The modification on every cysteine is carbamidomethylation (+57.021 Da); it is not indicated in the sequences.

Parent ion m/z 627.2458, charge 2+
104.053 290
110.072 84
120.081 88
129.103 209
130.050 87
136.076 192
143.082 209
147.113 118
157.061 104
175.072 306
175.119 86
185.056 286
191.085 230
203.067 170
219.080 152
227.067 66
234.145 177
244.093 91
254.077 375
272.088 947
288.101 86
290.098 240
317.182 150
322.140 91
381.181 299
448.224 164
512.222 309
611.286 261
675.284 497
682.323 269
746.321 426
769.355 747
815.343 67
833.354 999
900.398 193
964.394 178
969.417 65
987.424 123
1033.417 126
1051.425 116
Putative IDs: {"DSSMSAYMM[+15.9949]SK": "probable"}
Modified residues: oxidation on M9
Chemical formula: C49H80N12O20S3
Monoisotopic mass: 1252.4774 Da
Error: -0.3 ppm
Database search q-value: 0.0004
Protein: Heat shock protein 83 (Tb10.26.1080, Q389P1)
Residues: 596-606
Peaks accounted for: 104.05 is imm(M), 129.10 is y1-H2O, 136.08 is imm(Y), 147.11 is y1, 175.07 is a2, 185.06 is b2-H2O, 191.09 is SM-CO internal, 203.07 is b2, 219.08 is SM internal, 234.15 is y2, 272.09 is b3-H2O, 290.10 is b3, 317.18 is y3-CH4SO, 322.14 is SAY internal, 381.18 is y3, 448.22 is y4-CH4SO, 512.22 is y4, 611.29 is y5-CH4SO, 675.28 is y5, 682.32 is y6-CH4SO, 746.32 is y6, 769.36 is y7-CH4SO, 815.34 is y7-H2O, 833.35 is y7, 900.40 is y8-CH4SO, 964.39 is y8, 987.42 is y9-CH4SO, 1033.42 is y9-H2O, 1051.43 is y9

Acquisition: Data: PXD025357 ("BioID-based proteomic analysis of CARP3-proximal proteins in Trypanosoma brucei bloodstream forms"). This one is from Trypanosoma brucei. Recorded for this sample: material: cells; time: bloodstream form. Proteins were subjected to digestion with trypsin. The measurements were made on Q Exactive. The peak lists were processed by MaxQuant, which moves fragments of known charge to their 1+ m/z.